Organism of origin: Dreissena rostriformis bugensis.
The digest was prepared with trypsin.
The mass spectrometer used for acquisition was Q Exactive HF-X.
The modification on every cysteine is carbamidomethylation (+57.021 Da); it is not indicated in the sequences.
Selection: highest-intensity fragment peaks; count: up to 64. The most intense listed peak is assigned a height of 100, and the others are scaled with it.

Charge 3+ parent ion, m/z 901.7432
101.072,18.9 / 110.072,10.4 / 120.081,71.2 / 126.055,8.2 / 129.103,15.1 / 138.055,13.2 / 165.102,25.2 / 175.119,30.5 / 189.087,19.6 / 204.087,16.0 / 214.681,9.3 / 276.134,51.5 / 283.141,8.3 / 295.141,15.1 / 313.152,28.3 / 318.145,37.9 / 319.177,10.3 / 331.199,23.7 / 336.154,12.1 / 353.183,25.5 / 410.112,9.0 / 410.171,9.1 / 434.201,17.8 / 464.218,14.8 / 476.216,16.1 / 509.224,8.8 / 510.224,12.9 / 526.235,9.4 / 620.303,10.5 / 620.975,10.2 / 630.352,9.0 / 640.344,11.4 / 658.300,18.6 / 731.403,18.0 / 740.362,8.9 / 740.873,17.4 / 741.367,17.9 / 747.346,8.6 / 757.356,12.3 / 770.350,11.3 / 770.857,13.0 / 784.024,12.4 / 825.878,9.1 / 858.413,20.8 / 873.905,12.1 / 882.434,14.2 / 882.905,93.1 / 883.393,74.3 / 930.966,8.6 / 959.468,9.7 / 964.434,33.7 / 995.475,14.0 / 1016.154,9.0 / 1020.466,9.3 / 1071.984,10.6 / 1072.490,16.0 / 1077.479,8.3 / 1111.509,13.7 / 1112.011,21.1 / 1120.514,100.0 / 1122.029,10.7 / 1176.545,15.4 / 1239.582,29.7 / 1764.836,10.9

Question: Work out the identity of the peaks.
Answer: 1120.514 y20 2+, 882.905 y16 2+, 120.081 immonium F, 276.134 int(FQ), 318.145 b3-H2O, 964.434 y17 2+, 175.119 y1, 1239.582 y11, 313.152 int(QPS), 1112.011 y20-NH3 2+, 858.413 y8, 189.087 b2, 101.072 immonium Q, 658.300 y6, 434.201 y4, 476.216 int(PSQY), 1072.490 y19 2+ 13C, 295.141 int(QPS-H2O), 464.218 b4, 995.475 y9, 1111.509 y20-H2O 2+, 770.857 y14 2+ 13C, 757.356 y7, 336.154 b3, 873.905 y16-H2O 2+, 770.350 y14 2+, 1764.836 y16, 1071.984 y19 2+, 620.303 y11 2+, 110.072 immonium H, 825.878 y15-NH3 2+, 283.141 int(PQG)

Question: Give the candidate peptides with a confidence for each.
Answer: TSFQPSQYPQGNEPFHTVSHGSDR (99%)

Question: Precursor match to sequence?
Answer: -1.2 ppm, based on a calculated m/z of 901.7443.

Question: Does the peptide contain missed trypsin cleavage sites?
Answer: No site was missed.

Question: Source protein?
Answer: Protein phosphatase 1 regulatory subunit 32 (DPMN_051940, A0A9D4HNU2, Dreissena polymorpha), residues 249 to 272.